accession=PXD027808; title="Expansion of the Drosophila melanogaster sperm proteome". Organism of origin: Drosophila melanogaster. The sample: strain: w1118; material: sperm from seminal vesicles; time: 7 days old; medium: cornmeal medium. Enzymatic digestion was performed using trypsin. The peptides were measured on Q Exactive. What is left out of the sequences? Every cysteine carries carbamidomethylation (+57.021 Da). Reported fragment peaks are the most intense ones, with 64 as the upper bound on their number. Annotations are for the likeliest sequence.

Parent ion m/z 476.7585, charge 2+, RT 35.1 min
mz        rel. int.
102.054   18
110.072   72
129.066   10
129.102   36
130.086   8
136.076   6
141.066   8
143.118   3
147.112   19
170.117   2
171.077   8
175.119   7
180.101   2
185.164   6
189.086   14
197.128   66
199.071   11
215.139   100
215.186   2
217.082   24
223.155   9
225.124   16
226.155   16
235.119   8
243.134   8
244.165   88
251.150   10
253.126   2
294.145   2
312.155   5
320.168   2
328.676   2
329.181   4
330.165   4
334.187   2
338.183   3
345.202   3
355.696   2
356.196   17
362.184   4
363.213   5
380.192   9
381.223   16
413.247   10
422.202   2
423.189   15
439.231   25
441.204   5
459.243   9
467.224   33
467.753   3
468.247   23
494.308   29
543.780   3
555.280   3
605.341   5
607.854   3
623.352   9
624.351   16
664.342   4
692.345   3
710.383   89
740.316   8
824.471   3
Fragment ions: 147.112: y1, 244.165: y2, 381.223: y3, 494.308: y4, 623.352: y5, 710.383: y6, 355.696: y6^2, 243.134: b2, 330.165: b3, 129.102: y1-H2O, 130.086: y1-NH3, 226.155: y2-H2O, 363.213: y3-H2O, 605.341: y5-H2O, 225.124: b2-H2O, 312.155: b3-H2O, 102.054: a1, 215.139: a2, 467.753: precursor-H2O^2, 468.247: precursor-NH3^2, 189.086: int(SE-CO), 199.071: int(SE-H2O), 217.082: int(SE), 223.155: int(LH-CO), 235.119: int(HP), 251.150: int(LH), 362.184: int(ELH-H2O), 380.192: int(ELH), 467.224: int(SELH), 110.072: immonium H
Best candidate: ELSELHPK (very high, 99%)
Modifications: none
Elemental formula: C42H69N11O14
Calculated mass: 951.5025 Da
Mass error: -0.1 ppm
Order not shown by the fragments: E1-L2